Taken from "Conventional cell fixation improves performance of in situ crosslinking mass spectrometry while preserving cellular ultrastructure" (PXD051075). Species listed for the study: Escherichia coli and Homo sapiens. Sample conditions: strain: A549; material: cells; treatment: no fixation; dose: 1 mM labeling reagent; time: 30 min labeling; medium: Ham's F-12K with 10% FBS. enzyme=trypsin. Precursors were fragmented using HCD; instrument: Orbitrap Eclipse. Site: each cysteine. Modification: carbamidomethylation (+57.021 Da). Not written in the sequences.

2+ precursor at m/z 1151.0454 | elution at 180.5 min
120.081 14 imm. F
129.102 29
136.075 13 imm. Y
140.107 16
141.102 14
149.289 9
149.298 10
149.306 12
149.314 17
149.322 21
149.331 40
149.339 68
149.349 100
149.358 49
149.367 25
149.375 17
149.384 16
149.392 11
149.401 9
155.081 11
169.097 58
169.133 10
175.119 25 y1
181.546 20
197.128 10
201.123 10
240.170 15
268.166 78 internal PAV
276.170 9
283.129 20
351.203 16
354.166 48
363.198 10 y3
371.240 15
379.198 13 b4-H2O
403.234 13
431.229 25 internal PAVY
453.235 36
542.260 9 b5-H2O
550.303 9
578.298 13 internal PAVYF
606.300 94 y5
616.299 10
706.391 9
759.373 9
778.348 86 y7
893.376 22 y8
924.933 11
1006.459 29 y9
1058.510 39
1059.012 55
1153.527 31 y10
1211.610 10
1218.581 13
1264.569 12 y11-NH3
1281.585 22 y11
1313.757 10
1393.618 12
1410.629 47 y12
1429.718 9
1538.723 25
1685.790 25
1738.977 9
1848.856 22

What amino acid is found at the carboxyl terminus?
It is arginine (R).

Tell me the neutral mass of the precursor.
The value is 2300.076 Da, the product of (m/z − 1.00728) and 2.

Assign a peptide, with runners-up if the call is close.
EPAVYFK[+56.0262]EQFLDGDGWTSR
Posterior probability: 0.90
Alternatives: none

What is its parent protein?
Calreticulin (CALR, P27797, Homo sapiens), residues 18 to 36.